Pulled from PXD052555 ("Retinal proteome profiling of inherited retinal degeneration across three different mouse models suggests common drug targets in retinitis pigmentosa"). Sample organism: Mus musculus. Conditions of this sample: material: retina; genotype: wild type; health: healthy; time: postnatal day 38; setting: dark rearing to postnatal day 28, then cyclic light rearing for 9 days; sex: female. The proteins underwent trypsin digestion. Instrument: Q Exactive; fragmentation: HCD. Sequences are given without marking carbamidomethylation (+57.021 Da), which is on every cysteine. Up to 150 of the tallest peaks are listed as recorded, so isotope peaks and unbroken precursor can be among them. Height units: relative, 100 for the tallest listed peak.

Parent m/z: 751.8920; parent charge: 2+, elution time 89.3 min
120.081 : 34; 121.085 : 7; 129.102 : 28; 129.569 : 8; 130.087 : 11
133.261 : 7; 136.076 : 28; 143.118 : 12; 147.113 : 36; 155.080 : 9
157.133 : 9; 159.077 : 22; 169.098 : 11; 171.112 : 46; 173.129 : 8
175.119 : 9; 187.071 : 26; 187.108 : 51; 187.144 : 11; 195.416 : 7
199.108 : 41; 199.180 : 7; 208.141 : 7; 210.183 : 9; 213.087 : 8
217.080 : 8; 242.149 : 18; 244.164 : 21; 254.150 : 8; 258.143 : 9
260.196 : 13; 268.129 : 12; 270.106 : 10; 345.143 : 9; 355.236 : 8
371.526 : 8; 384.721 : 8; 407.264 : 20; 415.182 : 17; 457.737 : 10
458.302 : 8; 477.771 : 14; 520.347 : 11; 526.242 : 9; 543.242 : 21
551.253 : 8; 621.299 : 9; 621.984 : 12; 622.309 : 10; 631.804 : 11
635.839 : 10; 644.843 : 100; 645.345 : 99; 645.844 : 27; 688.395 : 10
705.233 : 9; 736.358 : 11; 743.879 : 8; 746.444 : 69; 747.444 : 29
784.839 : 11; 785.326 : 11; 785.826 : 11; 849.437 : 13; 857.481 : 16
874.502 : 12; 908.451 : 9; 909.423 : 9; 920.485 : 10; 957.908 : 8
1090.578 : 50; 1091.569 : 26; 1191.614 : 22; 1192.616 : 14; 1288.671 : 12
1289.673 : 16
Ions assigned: 644.843 (y11 2+); 645.345 (y11 2+ isotope); 746.444 (y6); 187.108 (a2); 1090.578 (y9); 147.113 (y1); 120.081 (immonium F); 747.444 (y6 isotope); 129.102 (y1-H2O); 645.844 (y11 2+ 2nd isotope); 1191.614 (y10); 543.242 (PTSEQ internal); 407.264 (y3); 415.182 (PTSE internal); 857.481 (y7-NH3); 1289.673 (y11 isotope); 1192.616 (y10 isotope); 260.196 (y2); 1288.671 (y11); 874.502 (y7); 520.347 (y4); 130.087 (y1-NH3); 635.839 (y11-H2O 2+); 121.085 (immonium F isotope)
Likeliest peptide: DVPTSEQPELFLK
ID confidence: 99%
Calculated monoisotopic mass: 1501.7664 Da | Share of listed intensity explained: 53% | Cleavages seen: 9 of 12 | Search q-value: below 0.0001 | Protein: Serine/threonine-protein phosphatase 2A 56 kDa regulatory subunit epsilon isoform (Ppp2r5e, Q61151) | Residues: 53-65 | Taxon: Mus musculus | Measured neutral mass: 1501.769 Da